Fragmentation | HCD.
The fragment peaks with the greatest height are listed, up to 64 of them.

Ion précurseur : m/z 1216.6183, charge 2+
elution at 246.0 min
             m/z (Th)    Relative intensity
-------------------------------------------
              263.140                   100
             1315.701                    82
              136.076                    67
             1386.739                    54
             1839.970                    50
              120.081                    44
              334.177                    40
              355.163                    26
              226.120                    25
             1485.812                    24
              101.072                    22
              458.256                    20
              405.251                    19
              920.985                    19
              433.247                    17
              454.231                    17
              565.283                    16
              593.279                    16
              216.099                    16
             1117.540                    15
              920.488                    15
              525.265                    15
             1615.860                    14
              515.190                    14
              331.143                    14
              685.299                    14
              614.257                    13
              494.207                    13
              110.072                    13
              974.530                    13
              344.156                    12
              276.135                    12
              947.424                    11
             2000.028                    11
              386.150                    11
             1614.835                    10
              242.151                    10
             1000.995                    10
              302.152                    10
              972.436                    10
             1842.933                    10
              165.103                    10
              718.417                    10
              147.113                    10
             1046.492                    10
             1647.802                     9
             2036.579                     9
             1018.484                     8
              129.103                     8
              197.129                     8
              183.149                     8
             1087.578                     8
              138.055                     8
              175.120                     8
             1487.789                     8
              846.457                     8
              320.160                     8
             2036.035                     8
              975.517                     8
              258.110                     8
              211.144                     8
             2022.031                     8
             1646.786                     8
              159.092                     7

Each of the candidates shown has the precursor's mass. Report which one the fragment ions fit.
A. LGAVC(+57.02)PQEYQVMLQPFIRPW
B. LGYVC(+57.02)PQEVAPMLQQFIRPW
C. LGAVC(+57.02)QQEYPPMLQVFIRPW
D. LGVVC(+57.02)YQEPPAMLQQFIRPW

B, sequence LGYVC(+57.02)PQEVAPMLQQFIRPW. b and y ions that find a matching peak: 6 for A, 17 for B, 5 for C and 7 for D.

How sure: 99%
Assignments: 302.152 -> y2 | 458.256 -> y3 | 718.417 -> y5 | 846.457 -> y6 | 974.530 -> y7 | 1315.701 -> y10 | 1386.739 -> y11 | 1485.812 -> y12 | 1614.835 -> y13 | 1839.970 -> y15 | 920.488 -> y15++ | 2000.028 -> y16 | 334.177 -> b3 | 433.247 -> b4 | 593.279 -> b5 | 947.424 -> b8 | 1046.492 -> b9 | 1117.540 -> b10 | 405.251 -> a4 | 565.283 -> a5 | 226.120 -> int. PQ | 242.151 -> int. LQ | 258.110 -> int. QE | 263.140 -> int. YV | 276.135 -> int. QF | 320.160 -> int. GYV | 355.163 -> int. PQE | 386.150 -> int. C(+57.02)PQ | 454.231 -> int. PQEV | 101.072 -> imm. Q | 120.081 -> imm. F | 136.076 -> imm. Y | 159.092 -> imm. W | 920.985 -> y15++ iso1